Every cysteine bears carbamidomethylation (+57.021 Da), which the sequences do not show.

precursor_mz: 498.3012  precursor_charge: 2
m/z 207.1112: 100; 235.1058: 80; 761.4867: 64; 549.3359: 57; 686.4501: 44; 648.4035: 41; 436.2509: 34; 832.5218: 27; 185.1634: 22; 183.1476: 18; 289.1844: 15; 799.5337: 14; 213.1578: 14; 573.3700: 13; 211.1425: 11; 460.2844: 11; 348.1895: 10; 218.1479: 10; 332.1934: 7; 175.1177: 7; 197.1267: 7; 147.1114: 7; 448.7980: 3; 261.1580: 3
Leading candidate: YALVIFAAK
Reliability: secure
Also possible: -
Modified residues: none
Formula: C50H78N10O11
Monoisotopic mass: 994.5852 Da
Error: +2.7 ppm
Cleavages seen: 8 of 8
Precursor neutral mass: 994.588 Da
Residues whose order the peaks leave open: none
Fragment annotation: y1+ at 147.1114, internal-LV-CO at 185.1634, a2+ at 207.1112, internal-LV at 213.1578, y2+ at 218.1479, b2+ at 235.1058, internal-IF at 261.1580, y3+ at 289.1844, internal-IFA at 332.1934, b3+ at 348.1895, y4+ at 436.2509, y5+ at 549.3359, y6+ at 648.4035, y7+ at 761.4867, y8+ at 832.5218

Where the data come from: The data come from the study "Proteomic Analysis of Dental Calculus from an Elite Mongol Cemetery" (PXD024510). Sample conditions: organism: Homo sapiens; material: dental calculus (archaeological); extract: SP3 protein extraction, trypsin digest. Peptides were produced with trypsin as the protease. Tandem mass spectra were obtained on Q Exactive.